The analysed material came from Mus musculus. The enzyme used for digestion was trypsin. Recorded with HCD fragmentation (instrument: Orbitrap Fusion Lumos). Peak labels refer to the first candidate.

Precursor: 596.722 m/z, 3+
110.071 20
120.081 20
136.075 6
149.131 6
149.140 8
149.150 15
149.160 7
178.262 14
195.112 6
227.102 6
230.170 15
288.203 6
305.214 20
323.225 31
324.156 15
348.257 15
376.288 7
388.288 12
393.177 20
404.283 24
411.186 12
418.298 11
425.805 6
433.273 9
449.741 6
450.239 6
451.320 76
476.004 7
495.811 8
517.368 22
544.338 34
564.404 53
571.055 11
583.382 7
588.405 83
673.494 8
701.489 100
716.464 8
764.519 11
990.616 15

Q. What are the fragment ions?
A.
ion	m/z
y1 +K[+304.2071]	451.320
y2 +I	564.404
y4 +SL	764.519
y6 +PE	990.616
y6++	495.811
y7++ +P	544.338
b1 +[+304.2071]-V	404.283
b2 +L	517.368
b3 +A	588.405
b4 +L	701.489
a1	376.288
a4	673.494
int. PP	195.112
int. PE	227.102
int. PPE	324.156
int. PPES	411.186
whole tag	305.214

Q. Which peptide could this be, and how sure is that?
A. [+304.2071]-VLALPPESLIK[+304.2071] [almost certain, 99%]